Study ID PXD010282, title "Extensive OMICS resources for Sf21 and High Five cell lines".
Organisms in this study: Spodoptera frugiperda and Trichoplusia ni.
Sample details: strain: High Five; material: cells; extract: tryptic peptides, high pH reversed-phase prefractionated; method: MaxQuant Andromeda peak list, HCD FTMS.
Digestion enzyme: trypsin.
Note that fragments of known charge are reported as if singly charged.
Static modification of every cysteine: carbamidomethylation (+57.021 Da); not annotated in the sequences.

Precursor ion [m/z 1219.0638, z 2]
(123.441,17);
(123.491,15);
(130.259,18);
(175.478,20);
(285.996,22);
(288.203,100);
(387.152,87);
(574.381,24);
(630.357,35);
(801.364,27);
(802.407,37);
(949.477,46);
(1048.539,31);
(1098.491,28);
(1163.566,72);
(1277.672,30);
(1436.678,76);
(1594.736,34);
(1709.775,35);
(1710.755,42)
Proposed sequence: ELPSSDVDSACIDVFGDLNDLR
Posterior probability: 90%
Theoretical neutral mass: 2436.1115 Da | Explained intensity: 70% | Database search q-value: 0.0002 | Taxon: Trichoplusia ni | Measured neutral mass: 2436.113 Da | Residues the ladder does not order: E1-V7, S9-A10, C11-I12, G16-D17, L18-D20, L21-R22
Fragment annotation:
m/z 288.20: y2
m/z 387.15: internal PSSD
m/z 630.36: y5
m/z 802.41: y7
m/z 949.48: y8
m/z 1048.54: y9
m/z 1163.57: y10
m/z 1436.68: y12
m/z 1594.74: y14
m/z 1709.78: y15